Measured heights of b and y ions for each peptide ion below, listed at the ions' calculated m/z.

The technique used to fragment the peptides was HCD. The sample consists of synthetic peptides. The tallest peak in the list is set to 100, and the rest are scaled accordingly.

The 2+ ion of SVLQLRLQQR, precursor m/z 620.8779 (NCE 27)
175.119	100	y1+
187.108	65	b2+
300.192	28	b3+
303.178	15	y2+
407.256	13	y6++
428.250	19	b4+
431.236	20	y3+
469.793	5	b8++
471.286	14	y7++
527.828	11	y8++
533.822	8	b9++
541.334	8	b5+
544.320	43	y4+
697.436	31	b6+
810.520	8	b7+
938.578	26	b8+
1066.637	60	b9+

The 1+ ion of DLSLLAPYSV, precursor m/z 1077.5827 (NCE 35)
316.150	16	b3+
429.234	20	b4+
465.234	100	y4+
536.271	26	y5+
613.356	13	b6+
649.356	26	y6+

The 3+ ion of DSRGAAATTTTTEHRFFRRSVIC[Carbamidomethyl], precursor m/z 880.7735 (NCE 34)
179.048	61	y1+
203.066	18	b2+
292.133	13	y2+
359.167	63	b3+
558.263	6	b6+
634.334	33	y5+
689.370	100	y10++
778.874	11	b15++
804.415	12	y12++
1084.572	10	y8+
1134.539	10	b12+
1141.577	13	y20++
1263.581	18	b13+

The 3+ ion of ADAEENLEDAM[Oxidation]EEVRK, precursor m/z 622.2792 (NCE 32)
147.113	6	y1+
187.071	100	b2+
258.108	35	b3+
266.166	1	y4++
303.214	16	y2+
387.151	8	b4+
402.282	17	y3+
404.205	3	y6++
439.724	13	y7++
497.237	16	y8++
516.194	2	b5+
531.325	15	y4+
561.758	30	y9++
618.300	35	y10++
630.237	2	b6+
660.367	22	y5+
675.322	48	y11++
739.843	70	y12++
804.365	38	y13++
807.403	17	y6+
839.883	53	y14++
878.440	27	y7+
897.397	19	y15++
993.467	39	y8+
1122.510	38	y9+
1235.594	8	y10+
1349.637	6	y11+
1478.679	1	y12+

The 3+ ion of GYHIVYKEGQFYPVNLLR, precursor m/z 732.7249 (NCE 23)
175.119	12	y1+
356.229	20	y6++
358.151	58	b3+
437.761	10	y7++
471.235	36	b4+
570.303	26	b5+
588.296	15	b10++
661.830	23	b11++
711.451	100	y6+
743.362	62	b12++
813.936	32	y13++
863.470	60	y14++
874.515	17	y7+
920.012	46	y15++
1021.583	11	y8+

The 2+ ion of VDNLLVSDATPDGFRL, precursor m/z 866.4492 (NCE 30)
215.103	9	b2+
288.203	5	y2+
329.146	65	b3+
435.271	1	y3+
442.230	40	b4+
492.293	48	y4+
555.314	28	b5+
607.320	3	y5+
654.382	8	b6+
704.373	46	y6+
741.414	1	b7+
805.420	17	y7+
856.441	1	b8+
876.457	33	y8+
927.478	1	b9+
991.484	22	y9+
1028.526	1	b10+
1078.516	100	y10+
1177.585	78	y11+
1290.669	36	y12+
1403.753	4	y13+
1517.796	1	y14+